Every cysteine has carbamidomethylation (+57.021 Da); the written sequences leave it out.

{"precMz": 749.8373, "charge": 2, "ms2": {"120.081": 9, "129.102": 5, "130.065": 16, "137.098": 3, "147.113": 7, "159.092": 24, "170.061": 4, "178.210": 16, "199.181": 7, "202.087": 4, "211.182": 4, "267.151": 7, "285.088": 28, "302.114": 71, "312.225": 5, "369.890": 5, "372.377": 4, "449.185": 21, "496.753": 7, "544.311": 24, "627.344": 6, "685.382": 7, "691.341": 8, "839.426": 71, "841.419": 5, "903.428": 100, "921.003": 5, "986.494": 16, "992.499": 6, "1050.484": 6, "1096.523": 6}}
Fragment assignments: 120.081 [immonium F], 129.102 [y1-H2O], 147.113 [y1], 159.092 [immonium W], 302.114 [b2], 449.185 [b3], 544.311 [y5], 627.344 [y6-CH4SO], 691.341 [y6], 839.426 [y8-CH4SO], 903.428 [y8], 986.494 [y9-CH4SO], 1050.484 [y9]
Top candidate: WDFFPDM(+15.99)PQATK [firm]
PTMs: oxidation on M7 | Chemical formula: C70H95N15O20S | Calculated monoisotopic mass: 1497.6599 Da | Mass error: +0.1 ppm | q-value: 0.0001 | Taxon: Trichoplusia ni | Precursor neutral mass: 1497.660 Da | Residues the ladder does not order: W1-D2, P5-D6, P8-T11

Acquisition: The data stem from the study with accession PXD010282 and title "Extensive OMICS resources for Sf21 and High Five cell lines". The study's record names Spodoptera frugiperda and Trichoplusia ni. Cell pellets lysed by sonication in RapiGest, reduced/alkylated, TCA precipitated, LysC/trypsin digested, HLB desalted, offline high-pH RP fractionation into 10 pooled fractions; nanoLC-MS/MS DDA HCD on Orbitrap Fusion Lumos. Conditions of this sample: strain: High Five; material: cells; extract: tryptic peptides, high pH reversed-phase prefractionated; method: MaxQuant Andromeda peak list, HCD FTMS. The protein sample was treated with trypsin for digestion. The peak lists were processed by MaxQuant, which moves fragments of known charge to their 1+ m/z.